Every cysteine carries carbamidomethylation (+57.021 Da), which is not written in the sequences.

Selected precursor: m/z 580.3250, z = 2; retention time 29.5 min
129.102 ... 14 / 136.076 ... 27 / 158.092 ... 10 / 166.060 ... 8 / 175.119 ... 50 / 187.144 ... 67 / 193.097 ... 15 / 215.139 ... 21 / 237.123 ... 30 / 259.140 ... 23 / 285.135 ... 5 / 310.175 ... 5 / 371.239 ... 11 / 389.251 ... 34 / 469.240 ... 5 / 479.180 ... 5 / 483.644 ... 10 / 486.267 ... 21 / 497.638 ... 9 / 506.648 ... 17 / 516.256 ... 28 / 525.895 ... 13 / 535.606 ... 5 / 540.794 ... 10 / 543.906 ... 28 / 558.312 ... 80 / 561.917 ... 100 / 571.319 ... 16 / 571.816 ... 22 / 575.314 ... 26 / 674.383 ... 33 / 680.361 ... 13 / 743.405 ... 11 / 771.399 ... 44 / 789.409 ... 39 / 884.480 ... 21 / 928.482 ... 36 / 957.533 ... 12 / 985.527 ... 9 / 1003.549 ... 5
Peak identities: 158.092 y1-NH3; 175.119 y1; 187.144 a2; 215.139 b2; 259.140 y2-NH3; 371.239 b3; 389.251 y3; 469.240 b4-NH3; 486.267 b4; 571.319 parent-H2O(2+); 571.816 parent-NH3(2+); 575.314 y5; 674.383 y6; 743.405 a7; 771.399 b7; 789.409 y7; 884.480 b8; 928.482 y8-NH3; 957.533 a9; 985.527 b9
Top hit: TLRDVGELTR, probability 99%
Modified residues: none | Calculated mass: 1158.6357 Da | Precursor error: -0.2 ppm | Bonds covered: 7 of 9 | Residues the ladder does not order: T1-L2, G6-E7

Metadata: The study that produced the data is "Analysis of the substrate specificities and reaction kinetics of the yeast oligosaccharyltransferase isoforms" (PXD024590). Derived from Saccharomyces cerevisiae. Experimental condition: strain: BY4742 derivative; material: purified oligosaccharyltransferase complex; genotype: OST3 complex only (ost6 deletion, OST3 overexpression, OST4-1D4 tag); extract: tryptic peptides, EndoH deglycosylated. Proteolysis: trypsin. These are HCD spectra acquired on Q Exactive.